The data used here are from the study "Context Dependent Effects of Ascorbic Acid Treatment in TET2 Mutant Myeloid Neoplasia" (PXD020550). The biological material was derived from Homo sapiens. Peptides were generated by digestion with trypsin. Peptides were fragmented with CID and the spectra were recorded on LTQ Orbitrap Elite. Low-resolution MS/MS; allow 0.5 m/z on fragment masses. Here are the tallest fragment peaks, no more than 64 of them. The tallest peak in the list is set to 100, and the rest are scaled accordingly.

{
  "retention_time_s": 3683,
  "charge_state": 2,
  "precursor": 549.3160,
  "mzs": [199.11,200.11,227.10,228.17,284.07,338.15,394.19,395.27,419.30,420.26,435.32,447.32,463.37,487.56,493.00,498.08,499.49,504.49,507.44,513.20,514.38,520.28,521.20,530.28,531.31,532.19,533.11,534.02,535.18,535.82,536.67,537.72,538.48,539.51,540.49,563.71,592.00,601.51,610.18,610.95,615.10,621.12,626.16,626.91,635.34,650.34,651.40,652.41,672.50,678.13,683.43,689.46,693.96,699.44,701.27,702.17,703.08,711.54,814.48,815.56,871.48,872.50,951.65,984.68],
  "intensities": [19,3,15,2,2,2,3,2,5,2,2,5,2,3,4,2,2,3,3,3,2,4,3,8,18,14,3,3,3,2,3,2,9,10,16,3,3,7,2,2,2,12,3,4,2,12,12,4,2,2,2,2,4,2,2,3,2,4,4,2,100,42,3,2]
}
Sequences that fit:
#1 LIGYLEYVK - firm, 99%
Modified residues: none; Monoisotopic mass: 1096.6168 Da; Intensity explained: 57%; Bond coverage: 7 of 8; Order not fixed by the main ion series: Y7-V8
Annotation: a2 199.11; b2 227.10; a4 419.30; b4 447.32; y4-H2O 520.28; y4 538.48; parent-H2O++ 540.49; y5 651.40; y5 isotope 652.41; b6 689.46; y6 814.48; y6 isotope 815.56; y7 871.48; y7 isotope 872.50; b8 951.65; y8 984.68